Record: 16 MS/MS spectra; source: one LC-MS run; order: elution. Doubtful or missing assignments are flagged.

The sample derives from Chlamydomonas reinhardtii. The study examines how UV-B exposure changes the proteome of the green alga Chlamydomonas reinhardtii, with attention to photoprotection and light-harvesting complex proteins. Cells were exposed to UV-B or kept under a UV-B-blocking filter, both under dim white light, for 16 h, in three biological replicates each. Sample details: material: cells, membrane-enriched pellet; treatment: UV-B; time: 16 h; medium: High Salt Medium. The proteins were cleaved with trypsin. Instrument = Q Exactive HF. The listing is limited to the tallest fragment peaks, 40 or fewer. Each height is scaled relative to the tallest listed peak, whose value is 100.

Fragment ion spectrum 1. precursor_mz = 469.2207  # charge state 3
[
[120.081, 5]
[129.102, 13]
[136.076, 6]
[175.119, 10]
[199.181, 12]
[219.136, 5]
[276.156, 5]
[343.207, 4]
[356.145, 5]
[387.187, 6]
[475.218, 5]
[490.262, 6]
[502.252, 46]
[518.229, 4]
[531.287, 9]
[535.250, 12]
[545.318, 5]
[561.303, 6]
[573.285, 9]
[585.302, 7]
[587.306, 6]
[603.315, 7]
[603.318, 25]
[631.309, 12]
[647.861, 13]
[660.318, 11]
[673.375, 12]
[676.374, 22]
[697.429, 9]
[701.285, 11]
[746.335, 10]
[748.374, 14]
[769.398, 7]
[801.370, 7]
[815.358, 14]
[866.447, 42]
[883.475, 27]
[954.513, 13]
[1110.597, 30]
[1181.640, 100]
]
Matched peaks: 276.156 is y2 +EK | 502.252 is y4 +PE | 573.285 is y5 +A | 660.318 is y6 +S | 518.229 is b4 | 631.309 is b5 +I | 746.335 is b6 +D | 129.102 is y1-H2O | 387.187 is y3-H2O | 815.358 is b7-H2O | 603.315 is a5 | 356.145 is internal-PEE | 136.076 is imm. Y
Candidates: {"KYD[Dehydrated]EIDSAPEEK": "medium, 70%", "KYDE[Dehydrated]IDSAPEEK": "very low, 15%"}
Protein match: Elongation factor Tu, chloroplastic (tufA, P17746)

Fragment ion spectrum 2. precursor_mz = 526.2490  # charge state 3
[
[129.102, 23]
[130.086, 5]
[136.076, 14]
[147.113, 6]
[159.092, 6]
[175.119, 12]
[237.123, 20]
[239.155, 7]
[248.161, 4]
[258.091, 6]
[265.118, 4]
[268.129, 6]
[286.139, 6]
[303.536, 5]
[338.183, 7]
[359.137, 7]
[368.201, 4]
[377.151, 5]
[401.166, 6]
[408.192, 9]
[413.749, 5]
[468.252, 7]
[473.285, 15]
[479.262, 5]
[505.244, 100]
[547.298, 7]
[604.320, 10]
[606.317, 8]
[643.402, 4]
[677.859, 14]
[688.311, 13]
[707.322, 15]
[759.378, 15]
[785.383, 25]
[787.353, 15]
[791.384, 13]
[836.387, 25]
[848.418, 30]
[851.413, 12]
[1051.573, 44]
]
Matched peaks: 147.113 is y1 +K | 248.161 is y2 +T | 408.192 is y3 +C[Carbamidomethyl] | 505.244 is y4 +P | 604.320 is y5 +V | 286.139 is b2 +[Formyl]-KE | 401.166 is b3 +D | 787.353 is b6 +EEK | 130.086 is y1-NH3 | 268.129 is b2-H2O | 129.102 is a1 | 359.137 is internal-PC[Carbamidomethyl]T | 159.092 is imm. W
Candidates: {"[Formyl]-KEDEEKWVPC[Carbamidomethyl]TK": "medium, 80%"}

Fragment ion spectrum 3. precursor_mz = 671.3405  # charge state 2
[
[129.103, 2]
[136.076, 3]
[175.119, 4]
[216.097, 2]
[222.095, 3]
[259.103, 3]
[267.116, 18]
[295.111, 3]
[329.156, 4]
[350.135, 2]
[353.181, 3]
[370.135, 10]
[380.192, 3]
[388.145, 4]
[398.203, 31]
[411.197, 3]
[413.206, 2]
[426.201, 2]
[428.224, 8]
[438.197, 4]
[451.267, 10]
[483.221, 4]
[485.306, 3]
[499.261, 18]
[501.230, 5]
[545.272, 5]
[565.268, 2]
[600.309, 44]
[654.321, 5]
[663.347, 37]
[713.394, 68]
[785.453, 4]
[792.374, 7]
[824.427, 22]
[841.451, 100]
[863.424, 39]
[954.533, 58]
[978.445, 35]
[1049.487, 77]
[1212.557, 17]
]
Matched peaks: 175.119 is y1 +R | 329.156 is y3 +D[Dehydrated]G | 428.224 is y4 +V | 499.261 is y5 +A | 600.309 is y6 +T | 713.394 is y7 +L | 841.451 is y8 +Q | 954.533 is y9 +L | 388.145 is b4 | 501.230 is b5 +L | 411.197 is y4-NH3 | 824.427 is y8-NH3 | 370.135 is b4-H2O | 483.221 is b5-H2O | 216.097 is internal-SQ
Candidates: {"DGSQLQLTAVD[Dehydrated]GR": "fairly high, 85%"}
PTMs: dehydration on D11
Protein match: AAA+ ATPase domain-containing protein (CHLRE_12g485800v5, A8IL08)
Order not shown by the fragments: D1-Q4, D11-G12

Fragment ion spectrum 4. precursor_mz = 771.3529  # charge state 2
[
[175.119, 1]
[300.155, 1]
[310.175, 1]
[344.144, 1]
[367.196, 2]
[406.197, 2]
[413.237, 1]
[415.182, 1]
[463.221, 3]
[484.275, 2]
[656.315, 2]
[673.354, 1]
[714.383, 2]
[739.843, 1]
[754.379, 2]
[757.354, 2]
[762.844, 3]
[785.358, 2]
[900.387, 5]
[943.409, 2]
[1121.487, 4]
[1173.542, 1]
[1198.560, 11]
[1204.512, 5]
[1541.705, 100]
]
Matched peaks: 175.119 is y1 +R | 656.315 is y5 | 785.358 is y6 +E | 900.387 is y7 +D | 1198.560 is y10 +AAR | 344.144 is b3 +[Formyl]-SID | 415.182 is b4 +A | 757.354 is b7 +ARD | 943.409 is b9 +EG | 1204.512 is b11 +FN | 762.844 is precursor-NH3 2+ | 1541.705 is precursor | 300.155 is internal-IDA
Candidates: {"[Formyl]-SIDAARDEGFNYR": "fairly high, 85%"}
PTMs: formylation on the N-terminus
Protein match: Photosystem II stability/assembly factor (CHLRE_06g273700v5, A0A2K3DNI1)
Order not shown by the fragments: S1-D3, A5-R6, F10-N11

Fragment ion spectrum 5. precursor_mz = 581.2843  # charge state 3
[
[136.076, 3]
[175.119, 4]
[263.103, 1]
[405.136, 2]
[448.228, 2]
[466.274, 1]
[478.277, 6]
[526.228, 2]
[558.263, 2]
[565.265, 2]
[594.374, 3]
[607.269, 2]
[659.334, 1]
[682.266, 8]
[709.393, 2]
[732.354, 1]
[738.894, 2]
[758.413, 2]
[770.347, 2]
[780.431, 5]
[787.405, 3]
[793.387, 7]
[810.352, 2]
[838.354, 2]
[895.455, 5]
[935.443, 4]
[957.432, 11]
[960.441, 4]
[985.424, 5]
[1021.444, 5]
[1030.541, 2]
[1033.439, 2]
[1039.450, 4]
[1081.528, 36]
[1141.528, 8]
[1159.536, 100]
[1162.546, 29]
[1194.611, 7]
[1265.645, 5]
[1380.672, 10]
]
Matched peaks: 175.119 is y1 +R | 466.274 is y3 +YK | 594.374 is y4 +K | 709.393 is y5 +D | 780.431 is y6 +A | 895.455 is y7 +D | 448.228 is y7 2+ | 1081.528 is y9 +GE | 1194.611 is y10 +L | 1265.645 is y11 +A | 1380.672 is y12 +D | 263.103 is b2 +[Formyl]-AY | 1033.439 is b10 | 136.076 is imm. Y
Candidates: {"[Formyl]-AYVDALGEDADKYKR": "fairly high, 85%"}
PTMs: formylation on the N-terminus
Protein match: Uncharacterized protein (CHLRE_13g562850v5, A8HR79)
Order not shown by the fragments: A1-Y2, G7-E8, Y13-K14

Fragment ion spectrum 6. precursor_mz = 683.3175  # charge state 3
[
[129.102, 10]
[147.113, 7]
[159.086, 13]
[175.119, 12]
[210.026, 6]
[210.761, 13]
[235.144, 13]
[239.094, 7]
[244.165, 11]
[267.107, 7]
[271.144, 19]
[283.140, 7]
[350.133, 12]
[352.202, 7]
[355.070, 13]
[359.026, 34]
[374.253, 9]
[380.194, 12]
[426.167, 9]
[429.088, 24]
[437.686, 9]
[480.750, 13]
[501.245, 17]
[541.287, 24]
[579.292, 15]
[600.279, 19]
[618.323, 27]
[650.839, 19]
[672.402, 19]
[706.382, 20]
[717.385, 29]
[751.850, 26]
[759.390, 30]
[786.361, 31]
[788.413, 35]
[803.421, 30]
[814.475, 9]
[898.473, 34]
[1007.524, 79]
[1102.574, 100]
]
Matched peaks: 147.113 is y1 +K | 374.253 is y3 +AR | 618.323 is y5 +ED | 717.385 is y6 +V | 788.413 is y7 +A | 267.107 is b2 +[Formyl]-TH | 380.194 is b3 +L | 600.279 is b5 +YG | 786.361 is b6 +W | 129.102 is y1-H2O | 352.202 is a3
Candidates: {"[Formyl]-THLYGWESEEAVEDARK": "medium, 80%", "T[Formyl]HLYGWESEEAVEDARK": "very low, 5%"}
Protein match: cysteine desulfurase (CHLRE_02g146250v5, A0A2K3E3W0)

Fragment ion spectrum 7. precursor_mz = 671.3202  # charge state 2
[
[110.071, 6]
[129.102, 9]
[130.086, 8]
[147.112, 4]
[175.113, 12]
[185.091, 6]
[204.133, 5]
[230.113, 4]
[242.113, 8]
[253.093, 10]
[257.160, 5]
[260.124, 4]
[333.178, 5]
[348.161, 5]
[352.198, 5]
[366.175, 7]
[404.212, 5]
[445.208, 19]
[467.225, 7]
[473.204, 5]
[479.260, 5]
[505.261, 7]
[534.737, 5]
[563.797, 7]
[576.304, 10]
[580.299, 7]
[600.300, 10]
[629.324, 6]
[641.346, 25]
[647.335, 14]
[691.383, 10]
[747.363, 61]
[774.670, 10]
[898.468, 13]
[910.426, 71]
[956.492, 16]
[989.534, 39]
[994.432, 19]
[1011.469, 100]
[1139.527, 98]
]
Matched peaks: 147.112 is y1 +K | 600.300 is y5 | 747.363 is y6 +F | 910.426 is y7 +Y | 1011.469 is y8 +T | 1139.527 is y10 +GA | 260.124 is b3 +TTG | 129.102 is y1-H2O | 130.086 is y1-NH3 | 257.160 is y2-H2O | 994.432 is y8-NH3 | 185.091 is b2-H2O | 242.113 is b3-H2O | 230.113 is internal-TGA | 473.204 is internal-FD[Dehydrated]DL
Candidates: {"TTGATYFD[Dehydrated]DLQK": "low, 45%", "TTGATYFDD[Dehydrated]LQK": "low, 45%"}
Protein match: Photosystem I reaction center subunit V, chloroplastic (PSAG, P14224)

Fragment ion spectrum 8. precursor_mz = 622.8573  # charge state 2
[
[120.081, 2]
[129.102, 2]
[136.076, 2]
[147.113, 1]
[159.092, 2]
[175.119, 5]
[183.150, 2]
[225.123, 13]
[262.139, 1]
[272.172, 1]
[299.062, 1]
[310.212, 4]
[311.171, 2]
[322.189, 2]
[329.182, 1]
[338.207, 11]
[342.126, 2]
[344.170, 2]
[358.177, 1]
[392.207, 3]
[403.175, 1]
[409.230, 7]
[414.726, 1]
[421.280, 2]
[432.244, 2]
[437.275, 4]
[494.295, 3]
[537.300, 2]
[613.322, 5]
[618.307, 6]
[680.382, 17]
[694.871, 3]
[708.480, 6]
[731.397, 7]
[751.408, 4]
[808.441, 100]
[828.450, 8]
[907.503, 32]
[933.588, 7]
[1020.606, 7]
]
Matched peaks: 175.119 is y1 +R | 409.230 is y3 +PH | 680.382 is y6 +GTI | 808.441 is y8 +GA | 907.503 is y9 +V | 225.123 is b2 +[Formyl]-VP | 338.207 is b3 +L | 437.275 is b4 +V | 494.295 is b5 +G | 392.207 is y3-NH3 | 310.212 is a3
Candidates: {"[Formyl]-VPLVGAGTIPHR": "fairly high, 85%"}
PTMs: formylation on the N-terminus
Order not shown by the fragments: V1-P2, G7-I9, P10-H11

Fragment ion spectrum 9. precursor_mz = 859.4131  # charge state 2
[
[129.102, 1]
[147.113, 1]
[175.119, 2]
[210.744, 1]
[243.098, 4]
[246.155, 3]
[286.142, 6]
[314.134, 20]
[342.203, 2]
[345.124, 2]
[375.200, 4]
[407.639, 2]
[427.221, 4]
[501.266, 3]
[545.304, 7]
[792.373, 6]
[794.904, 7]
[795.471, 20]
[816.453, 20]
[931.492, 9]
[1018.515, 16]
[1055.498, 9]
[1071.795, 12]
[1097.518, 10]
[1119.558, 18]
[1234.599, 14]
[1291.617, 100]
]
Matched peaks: 175.119 is y1 +R | 246.155 is y2 +A | 375.200 is y3 +E | 545.304 is y5 +GI | 816.453 is y8 +ATV | 931.492 is y9 +D | 1018.515 is y10 +S | 1119.558 is y11 +T | 1234.599 is y12 +D | 1291.617 is y13 +G | 243.098 is b2 +[Formyl]-VD | 314.134 is b3 +A | 427.221 is b4 +L | 286.142 is a3
Candidates: {"[Formyl]-VDALGDTSDATVGIEAR": "medium, 80%"}

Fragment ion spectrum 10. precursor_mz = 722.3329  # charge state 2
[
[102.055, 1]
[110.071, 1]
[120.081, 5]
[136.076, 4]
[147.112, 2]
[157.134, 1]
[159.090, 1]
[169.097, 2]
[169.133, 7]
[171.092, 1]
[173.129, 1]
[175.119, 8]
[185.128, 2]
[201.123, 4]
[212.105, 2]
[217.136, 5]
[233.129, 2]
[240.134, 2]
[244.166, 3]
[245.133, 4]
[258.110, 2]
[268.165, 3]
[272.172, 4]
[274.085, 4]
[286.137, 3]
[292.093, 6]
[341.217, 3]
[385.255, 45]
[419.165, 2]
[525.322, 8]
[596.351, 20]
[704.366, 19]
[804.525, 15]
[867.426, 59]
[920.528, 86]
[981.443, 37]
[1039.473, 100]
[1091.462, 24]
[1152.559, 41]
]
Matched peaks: 175.119 is y1 +R | 385.255 is y3 +PL | 704.366 is y6 +GFD | 867.426 is y7 +Y | 1039.473 is y9 +GD | 1152.559 is y10 +L | 292.093 is b3 +GSM[Oxidation] | 274.085 is b3-H2O | 286.137 is internal-LGD | 120.081 is imm. F | 136.076 is imm. Y
Candidates: {"GSM[Oxidation]LGDYGFDPLR": "high, 99%"}
PTMs: oxidation on M3
Protein match: Chlorophyll a-b binding protein, chloroplastic (CHLRE_12g508750v5, A8IKC8)
Order not shown by the fragments: G1-M3, G5-D6, G8-D10, P11-L12

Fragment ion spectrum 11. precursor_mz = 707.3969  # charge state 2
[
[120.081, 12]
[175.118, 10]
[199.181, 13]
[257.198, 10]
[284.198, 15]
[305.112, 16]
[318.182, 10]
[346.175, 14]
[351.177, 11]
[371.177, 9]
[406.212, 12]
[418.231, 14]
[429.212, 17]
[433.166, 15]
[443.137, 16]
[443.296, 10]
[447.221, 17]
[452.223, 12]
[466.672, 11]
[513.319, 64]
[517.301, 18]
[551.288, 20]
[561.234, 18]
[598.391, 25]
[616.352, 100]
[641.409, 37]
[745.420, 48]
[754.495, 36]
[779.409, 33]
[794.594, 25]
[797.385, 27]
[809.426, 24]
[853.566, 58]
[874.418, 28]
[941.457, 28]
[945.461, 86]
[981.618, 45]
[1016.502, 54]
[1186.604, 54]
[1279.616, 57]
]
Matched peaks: 175.118 is y1 +R | 513.319 is y4 +PLQ | 641.409 is y5 +K | 754.495 is y6 +L | 853.566 is y7 +V | 981.618 is y8 +Q | 305.112 is b2 +[Formyl]-EF | 433.166 is b3 +Q | 561.234 is b4 +Q | 120.081 is imm. F
Candidates: {"[Formyl]-EFQQVLKPLQR": "fairly high, 85%"}
PTMs: formylation on the N-terminus
Order not shown by the fragments: E1-F2, P8-Q10

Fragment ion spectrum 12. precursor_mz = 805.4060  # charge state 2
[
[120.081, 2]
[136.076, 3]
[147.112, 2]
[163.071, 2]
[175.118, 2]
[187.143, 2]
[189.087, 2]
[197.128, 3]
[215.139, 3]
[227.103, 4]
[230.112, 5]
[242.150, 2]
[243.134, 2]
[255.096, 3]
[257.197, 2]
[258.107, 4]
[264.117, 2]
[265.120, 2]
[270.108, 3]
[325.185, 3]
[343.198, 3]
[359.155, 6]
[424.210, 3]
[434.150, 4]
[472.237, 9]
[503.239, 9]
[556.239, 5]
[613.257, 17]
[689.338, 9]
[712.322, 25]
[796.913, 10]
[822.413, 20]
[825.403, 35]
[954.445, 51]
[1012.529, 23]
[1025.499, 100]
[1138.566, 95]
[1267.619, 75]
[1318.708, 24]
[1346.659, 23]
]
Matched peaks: no assignments
Candidates: no peptide assigned

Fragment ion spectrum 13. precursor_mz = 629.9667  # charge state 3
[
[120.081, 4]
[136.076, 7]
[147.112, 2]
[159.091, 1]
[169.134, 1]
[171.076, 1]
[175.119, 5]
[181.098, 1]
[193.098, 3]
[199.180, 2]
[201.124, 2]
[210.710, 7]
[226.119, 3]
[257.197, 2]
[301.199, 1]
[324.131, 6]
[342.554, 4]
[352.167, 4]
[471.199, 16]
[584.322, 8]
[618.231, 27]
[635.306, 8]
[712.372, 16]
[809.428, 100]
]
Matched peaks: 175.119 is y1 +R | 584.322 is y4 +FYV | 712.372 is y5 +Q | 809.428 is y6 +P | 324.131 is b3 +[Formyl]-HSA | 471.199 is b4 +F | 618.231 is b5 +M[Oxidation] | 226.119 is internal-QP | 120.081 is imm. F | 136.076 is imm. Y
Candidates: {"[Formyl]-HSAFM[Oxidation]IGYQPQFYVR": "fairly high, 90%"}
PTMs: formylation on the N-terminus and oxidation on M5
Protein match: Elongation factor Tu, chloroplastic (tufA, P17746)
Order not shown by the fragments: H1-A3, I6-Q9, F12-V14

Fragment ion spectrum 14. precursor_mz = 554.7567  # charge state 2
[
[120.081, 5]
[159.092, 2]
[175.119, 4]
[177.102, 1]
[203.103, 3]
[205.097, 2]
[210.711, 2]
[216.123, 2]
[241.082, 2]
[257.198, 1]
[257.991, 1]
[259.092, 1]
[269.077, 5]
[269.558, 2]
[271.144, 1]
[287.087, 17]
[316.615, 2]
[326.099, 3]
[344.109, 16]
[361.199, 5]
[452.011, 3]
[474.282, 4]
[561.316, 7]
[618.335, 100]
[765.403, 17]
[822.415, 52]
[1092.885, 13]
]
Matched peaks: 175.119 is y1 +R | 361.199 is y2 +W | 474.282 is y3 +L | 561.316 is y4 +S | 618.335 is y5 +G | 765.403 is y6 +F | 287.087 is b2 +[Formyl]-EE | 344.109 is b3 +G | 269.077 is b2-H2O | 326.099 is b3-H2O | 259.092 is a2 | 177.102 is internal-GF-CO | 205.097 is internal-GF | 120.081 is imm. F | 159.092 is imm. W
Candidates: {"[Formyl]-EEGFGSLWR": "medium, 80%"}

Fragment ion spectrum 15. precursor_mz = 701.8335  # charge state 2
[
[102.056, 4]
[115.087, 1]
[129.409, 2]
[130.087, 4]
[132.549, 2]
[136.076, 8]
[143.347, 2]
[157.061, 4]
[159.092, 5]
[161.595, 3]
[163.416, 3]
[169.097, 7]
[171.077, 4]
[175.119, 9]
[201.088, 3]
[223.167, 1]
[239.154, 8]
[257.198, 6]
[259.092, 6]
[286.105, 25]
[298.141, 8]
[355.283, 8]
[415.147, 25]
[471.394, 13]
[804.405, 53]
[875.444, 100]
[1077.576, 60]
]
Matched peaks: 175.119 is y1 +R | 804.405 is y6 | 875.444 is y7 +A | 157.061 is b2 +[Formyl]-GA | 286.105 is b3 +E | 415.147 is b4 +E | 201.088 is internal-AE | 259.092 is internal-EE | 102.056 is imm. E | 159.092 is imm. W
Candidates: {"[Formyl]-GAEELANWESLR": "fairly high, 85%"}
PTMs: formylation on the N-terminus
Protein match: 38 kDa RNA-binding protein (RB38, Q6EMK7)
Order not shown by the fragments: G1-A2, N7-L11

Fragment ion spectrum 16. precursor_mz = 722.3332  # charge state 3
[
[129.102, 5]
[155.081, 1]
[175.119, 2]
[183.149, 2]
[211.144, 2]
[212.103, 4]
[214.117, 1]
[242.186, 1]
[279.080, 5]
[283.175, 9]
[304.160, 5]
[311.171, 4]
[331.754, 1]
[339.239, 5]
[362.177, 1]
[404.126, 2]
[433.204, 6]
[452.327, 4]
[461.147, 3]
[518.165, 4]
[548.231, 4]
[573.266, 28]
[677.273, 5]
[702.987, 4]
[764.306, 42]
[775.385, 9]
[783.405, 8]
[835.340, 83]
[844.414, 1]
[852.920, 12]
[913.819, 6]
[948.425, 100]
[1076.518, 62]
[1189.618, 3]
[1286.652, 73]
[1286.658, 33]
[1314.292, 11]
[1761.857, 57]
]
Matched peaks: 175.119 is y1 +R | 304.160 is y2 +E | 433.204 is y3 +E | 548.231 is y4 +D | 677.273 is y5 +E | 835.340 is y7 +AS | 948.425 is y8 +L | 1076.518 is y9 +K | 1286.658 is y11 +PL | 852.920 is y15 2+ | 1761.857 is y16 +G | 404.126 is b3 +C[Pyro-carbamidomethyl]YP | 461.147 is b4 +G | 518.165 is b5 +G | 764.306 is b7 +VF | 844.414 is y15-NH3 2+ | 279.080 is a2 | 155.081 is internal-PG | 183.149 is internal-PL-CO | 211.144 is internal-PL | 212.103 is internal-PGG | 214.117 is internal-GGV | 242.186 is internal-LK | 311.171 is internal-PGGV | 339.239 is internal-PLK | 573.266 is internal-PGGVFD
Candidates: {"C[Pyro-carbamidomethyl]YPGGVFDPLKLASEDEER": "medium, 70%"}